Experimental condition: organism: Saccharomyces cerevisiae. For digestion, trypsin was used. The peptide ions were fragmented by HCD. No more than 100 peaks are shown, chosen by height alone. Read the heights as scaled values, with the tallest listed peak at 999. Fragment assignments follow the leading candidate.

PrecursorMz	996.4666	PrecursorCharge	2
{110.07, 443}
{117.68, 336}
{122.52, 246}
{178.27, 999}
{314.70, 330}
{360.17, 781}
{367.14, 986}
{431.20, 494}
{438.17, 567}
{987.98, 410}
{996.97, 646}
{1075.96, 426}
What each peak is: {"110.07": "Imm-H", "360.17": "y_3+", "367.14": "b_3+", "431.20": "y_4+", "438.17": "b_4+"}
Best match: DNHATYQLDLFSGVAHGF
Assignment confidence: uncertain, 60%
Other contenders: n/a
Measured neutral mass: 1990.919 Da